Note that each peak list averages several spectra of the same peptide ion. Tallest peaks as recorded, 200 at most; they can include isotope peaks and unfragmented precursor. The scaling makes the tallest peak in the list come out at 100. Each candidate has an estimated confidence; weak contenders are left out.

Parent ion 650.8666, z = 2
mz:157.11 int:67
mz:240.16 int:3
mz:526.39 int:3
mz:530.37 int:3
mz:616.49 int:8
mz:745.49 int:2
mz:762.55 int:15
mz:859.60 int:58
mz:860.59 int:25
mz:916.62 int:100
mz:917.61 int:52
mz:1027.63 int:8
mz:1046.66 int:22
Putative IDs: {"ALAEGPFLDVLR": "strong, 90%"}
Modified residues: none
Elemental formula: C60H97N15O17
Order not fixed by the main ion series: A1-E4, F7-R12
Fragment ions: 157.11 a2+ | 745.49 y6-NH3+ | 762.55 y6+ | 859.60 y7+ | 860.59 y7+ isotope | 916.62 y8+ | 917.61 y8+ isotope | 1027.63 y9-H2O+

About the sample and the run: Species: Zea mays. Fragmentation method: HCD. Fragment masses are of low resolution, good to about 0.5 m/z.